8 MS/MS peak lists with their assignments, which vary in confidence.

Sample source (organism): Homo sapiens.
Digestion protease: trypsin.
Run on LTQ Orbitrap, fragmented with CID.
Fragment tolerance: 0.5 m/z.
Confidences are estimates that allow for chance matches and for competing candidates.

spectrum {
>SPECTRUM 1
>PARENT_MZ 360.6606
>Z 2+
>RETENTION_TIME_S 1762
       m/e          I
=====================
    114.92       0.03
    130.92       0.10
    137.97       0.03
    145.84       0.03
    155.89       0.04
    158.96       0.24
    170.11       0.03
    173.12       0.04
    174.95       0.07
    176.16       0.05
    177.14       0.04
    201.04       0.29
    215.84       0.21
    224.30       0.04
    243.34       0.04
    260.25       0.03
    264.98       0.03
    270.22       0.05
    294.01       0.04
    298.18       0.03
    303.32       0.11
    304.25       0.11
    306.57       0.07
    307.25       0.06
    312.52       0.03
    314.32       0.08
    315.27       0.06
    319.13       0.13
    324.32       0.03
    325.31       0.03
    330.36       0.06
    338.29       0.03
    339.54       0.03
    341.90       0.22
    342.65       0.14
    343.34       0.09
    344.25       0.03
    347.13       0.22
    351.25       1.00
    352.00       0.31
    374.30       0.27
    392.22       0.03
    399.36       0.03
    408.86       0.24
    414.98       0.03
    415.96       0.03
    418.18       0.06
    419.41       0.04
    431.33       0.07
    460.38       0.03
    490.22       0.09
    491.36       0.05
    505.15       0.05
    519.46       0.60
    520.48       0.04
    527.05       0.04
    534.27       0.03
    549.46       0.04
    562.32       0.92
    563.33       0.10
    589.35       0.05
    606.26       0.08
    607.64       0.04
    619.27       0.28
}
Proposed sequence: TGGMAFH
Probability: 0.99
Matched peaks:
* 303.32 = y2
* 374.30 = y3
* 505.15 = y4
* 562.32 = y5
* 619.27 = y6
* 158.96 = b2
* 347.13 = b4
* 418.18 = b5
* 130.92 = a2
* 319.13 = a4
* 351.25 = prec-H2O++
* 563.33 = y5 13C

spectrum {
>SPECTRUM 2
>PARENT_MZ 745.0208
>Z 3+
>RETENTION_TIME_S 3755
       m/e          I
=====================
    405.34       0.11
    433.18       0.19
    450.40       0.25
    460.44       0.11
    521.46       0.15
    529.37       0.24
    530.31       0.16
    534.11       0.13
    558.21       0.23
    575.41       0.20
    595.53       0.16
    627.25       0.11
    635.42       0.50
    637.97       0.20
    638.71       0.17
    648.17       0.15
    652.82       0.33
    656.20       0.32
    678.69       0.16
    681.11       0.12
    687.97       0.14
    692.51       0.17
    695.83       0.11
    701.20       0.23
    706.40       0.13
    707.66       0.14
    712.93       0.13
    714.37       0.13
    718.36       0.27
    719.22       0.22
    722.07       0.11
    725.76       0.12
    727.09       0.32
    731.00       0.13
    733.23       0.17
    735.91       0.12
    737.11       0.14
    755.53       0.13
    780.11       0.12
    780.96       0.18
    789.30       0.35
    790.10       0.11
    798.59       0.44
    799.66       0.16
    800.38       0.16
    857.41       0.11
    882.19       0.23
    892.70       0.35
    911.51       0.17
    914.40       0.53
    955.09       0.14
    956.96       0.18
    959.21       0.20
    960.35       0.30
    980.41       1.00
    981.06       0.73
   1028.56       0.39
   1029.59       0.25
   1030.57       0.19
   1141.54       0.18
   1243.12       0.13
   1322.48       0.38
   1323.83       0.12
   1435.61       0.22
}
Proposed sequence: SSVPVSVVSDSYDIYNAC[+71.0371]EK
Probability: 0.90
Matched peaks:
* 450.40 = y3
* 521.46 = y4
* 635.42 = y5
* 798.59 = y6
* 911.51 = y7
* 638.71 = y10++
* 789.30 = y13++
* 980.41 = y17++
* 656.20 = b7
* 755.53 = b8
* 1322.48 = b13
* 1435.61 = b14
* 718.36 = b14++
* 892.70 = b17++
* 433.18 = y3-NH3
* 652.82 = b13-H2O++
* 595.53 = y9++ or b12-H2O++
* 799.66 = y6 13C

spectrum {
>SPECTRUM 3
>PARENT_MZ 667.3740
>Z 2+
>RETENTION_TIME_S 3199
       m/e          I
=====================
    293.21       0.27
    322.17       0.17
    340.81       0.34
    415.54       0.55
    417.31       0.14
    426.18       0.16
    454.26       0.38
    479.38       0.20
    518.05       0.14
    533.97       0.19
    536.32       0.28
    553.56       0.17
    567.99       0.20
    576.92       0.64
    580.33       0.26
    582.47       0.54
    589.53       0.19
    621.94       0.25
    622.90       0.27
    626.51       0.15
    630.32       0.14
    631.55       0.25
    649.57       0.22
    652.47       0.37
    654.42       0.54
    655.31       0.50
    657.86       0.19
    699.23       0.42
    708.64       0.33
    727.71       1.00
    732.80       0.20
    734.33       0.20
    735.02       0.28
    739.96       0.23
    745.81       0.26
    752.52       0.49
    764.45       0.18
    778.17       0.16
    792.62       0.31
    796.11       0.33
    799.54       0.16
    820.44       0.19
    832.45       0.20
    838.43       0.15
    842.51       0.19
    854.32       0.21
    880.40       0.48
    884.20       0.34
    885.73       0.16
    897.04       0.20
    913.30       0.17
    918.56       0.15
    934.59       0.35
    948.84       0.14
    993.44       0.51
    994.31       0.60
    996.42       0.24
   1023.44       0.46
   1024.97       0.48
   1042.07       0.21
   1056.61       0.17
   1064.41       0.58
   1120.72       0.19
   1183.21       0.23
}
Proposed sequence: VGLAIKPGTSVEY
Probability: 0.99
Matched peaks:
* 752.52 = y7
* 880.40 = y8
* 993.44 = y9
* 1064.41 = y10
* 589.53 = y11++
* 454.26 = b5
* 582.47 = b6
* 1023.44 = b11
* 576.92 = b12++
* 734.33 = y7-H2O
* 820.44 = b9-NH3
* 426.18 = a5

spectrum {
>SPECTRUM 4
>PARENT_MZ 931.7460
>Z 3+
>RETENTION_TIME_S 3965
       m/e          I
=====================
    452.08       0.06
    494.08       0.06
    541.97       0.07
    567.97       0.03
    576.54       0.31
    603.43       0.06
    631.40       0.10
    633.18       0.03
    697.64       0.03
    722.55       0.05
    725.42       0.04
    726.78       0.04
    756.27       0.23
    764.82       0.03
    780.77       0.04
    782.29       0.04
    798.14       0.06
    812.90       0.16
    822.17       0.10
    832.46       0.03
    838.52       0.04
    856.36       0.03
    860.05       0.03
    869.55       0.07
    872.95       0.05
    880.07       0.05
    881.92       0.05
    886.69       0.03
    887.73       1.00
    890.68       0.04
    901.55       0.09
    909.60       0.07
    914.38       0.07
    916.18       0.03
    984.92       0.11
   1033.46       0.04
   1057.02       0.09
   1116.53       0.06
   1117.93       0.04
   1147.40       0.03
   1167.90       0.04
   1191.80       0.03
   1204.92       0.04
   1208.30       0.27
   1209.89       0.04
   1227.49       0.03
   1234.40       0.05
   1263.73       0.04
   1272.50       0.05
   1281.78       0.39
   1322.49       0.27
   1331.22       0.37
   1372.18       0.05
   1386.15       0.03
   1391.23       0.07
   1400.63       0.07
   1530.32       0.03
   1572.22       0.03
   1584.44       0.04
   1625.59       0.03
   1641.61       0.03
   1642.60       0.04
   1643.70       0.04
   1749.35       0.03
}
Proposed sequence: not identified

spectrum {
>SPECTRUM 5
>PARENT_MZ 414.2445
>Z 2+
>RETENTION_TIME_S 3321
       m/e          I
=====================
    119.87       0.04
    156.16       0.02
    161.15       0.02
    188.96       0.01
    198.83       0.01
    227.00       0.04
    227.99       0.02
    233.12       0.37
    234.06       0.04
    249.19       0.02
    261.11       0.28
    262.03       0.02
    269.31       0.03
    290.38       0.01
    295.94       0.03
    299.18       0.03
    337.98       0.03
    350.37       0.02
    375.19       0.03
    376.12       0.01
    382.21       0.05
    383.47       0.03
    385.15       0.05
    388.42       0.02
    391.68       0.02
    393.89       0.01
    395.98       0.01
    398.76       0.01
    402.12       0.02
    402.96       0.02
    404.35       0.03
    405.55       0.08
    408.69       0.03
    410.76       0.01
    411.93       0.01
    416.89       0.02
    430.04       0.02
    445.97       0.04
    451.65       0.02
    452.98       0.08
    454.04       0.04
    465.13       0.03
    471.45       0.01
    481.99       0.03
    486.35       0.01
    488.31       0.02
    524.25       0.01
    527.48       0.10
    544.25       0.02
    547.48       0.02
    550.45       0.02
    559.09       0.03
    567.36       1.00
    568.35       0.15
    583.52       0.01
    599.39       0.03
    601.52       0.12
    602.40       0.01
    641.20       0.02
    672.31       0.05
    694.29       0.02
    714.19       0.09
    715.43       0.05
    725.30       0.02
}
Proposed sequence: LFNAIIH
Probability: 0.99
Matched peaks:
* 382.21 = y3
* 452.98 = y4
* 567.36 = y5
* 714.19 = y6
* 261.11 = b2
* 375.19 = b3
* 445.97 = b4
* 559.09 = b5
* 672.31 = b6
* 233.12 = a2
* 119.87 = imm(F)
* 568.35 = y5 13C

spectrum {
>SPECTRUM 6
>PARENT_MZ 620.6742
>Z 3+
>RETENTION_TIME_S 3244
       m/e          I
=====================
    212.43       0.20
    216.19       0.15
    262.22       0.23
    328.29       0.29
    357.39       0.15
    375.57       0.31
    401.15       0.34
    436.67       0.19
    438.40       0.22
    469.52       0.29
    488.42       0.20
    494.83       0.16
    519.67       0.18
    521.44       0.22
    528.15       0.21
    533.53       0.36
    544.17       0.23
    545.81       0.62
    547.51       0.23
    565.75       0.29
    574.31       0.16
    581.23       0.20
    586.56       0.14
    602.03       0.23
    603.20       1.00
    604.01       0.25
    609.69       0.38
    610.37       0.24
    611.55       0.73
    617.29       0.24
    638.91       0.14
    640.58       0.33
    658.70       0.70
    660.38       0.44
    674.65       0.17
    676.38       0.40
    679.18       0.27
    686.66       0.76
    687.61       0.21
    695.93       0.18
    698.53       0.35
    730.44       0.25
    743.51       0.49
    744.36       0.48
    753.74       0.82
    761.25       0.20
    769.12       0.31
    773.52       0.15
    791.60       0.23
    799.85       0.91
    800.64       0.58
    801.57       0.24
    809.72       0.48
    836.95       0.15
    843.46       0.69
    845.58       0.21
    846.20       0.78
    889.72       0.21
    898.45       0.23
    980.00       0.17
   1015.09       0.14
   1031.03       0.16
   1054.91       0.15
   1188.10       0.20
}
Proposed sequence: KPQYEQLTAAGQGILSR
Probability: 0.99
Matched peaks:
* 262.22 = y2
* 488.42 = y4
* 730.44 = y7
* 401.15 = y8++
* 436.67 = y9++
* 544.17 = y11++
* 753.74 = y14++
* 494.83 = b8++
* 565.75 = b10++
* 658.70 = b12++
* 686.66 = b13++
* 743.51 = b14++
* 799.85 = b15++
* 843.46 = b16++
* 521.44 = b9-H2O++

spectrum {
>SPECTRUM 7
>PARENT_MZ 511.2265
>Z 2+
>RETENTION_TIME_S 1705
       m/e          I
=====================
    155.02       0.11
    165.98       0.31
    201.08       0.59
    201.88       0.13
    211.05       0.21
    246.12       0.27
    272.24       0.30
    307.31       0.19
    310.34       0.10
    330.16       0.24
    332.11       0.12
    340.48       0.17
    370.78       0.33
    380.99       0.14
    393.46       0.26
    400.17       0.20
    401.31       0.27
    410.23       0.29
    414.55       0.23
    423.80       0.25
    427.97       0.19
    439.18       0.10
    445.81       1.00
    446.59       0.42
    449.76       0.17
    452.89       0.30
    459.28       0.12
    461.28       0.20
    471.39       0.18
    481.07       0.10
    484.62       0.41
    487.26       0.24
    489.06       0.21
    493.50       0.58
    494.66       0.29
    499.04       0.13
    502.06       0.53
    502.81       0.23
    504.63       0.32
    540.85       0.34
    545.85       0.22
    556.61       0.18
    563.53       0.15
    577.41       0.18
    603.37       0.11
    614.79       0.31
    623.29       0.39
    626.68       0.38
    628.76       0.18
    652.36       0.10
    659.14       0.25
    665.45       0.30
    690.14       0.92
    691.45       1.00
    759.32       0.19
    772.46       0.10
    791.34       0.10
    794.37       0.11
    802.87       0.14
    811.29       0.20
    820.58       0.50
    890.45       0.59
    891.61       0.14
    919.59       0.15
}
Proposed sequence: no peptide assigned

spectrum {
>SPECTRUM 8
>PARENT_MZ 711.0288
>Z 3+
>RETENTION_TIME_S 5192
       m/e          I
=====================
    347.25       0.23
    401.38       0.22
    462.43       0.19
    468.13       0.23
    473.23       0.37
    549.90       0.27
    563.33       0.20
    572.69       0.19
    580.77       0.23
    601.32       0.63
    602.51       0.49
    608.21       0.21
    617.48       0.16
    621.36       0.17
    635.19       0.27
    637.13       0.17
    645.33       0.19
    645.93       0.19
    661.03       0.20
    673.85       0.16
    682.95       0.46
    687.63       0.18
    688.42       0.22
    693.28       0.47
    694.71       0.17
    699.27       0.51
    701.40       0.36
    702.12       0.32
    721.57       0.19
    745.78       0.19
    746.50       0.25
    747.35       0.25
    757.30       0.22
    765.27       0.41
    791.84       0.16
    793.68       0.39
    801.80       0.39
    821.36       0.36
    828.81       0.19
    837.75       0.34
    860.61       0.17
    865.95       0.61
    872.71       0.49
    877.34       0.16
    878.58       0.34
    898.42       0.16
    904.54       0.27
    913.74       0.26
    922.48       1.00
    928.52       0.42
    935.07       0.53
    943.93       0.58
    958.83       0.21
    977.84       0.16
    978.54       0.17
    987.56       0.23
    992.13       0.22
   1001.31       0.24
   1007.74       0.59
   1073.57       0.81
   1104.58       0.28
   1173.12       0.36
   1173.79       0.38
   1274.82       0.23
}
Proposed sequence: MLLDPMGGIVMTNDGNAILR
Probability: 0.80
Other candidates: anything else (0.20)
Matched peaks:
* 401.38 = y3
* 1104.58 = y10
* 943.93 = y18++
* 473.23 = b4
* 701.40 = b6
* 928.52 = b9
* 865.95 = b17++
* 922.48 = b18++
* 621.36 = b12-H2O++
* 687.63 = y13++ or b13++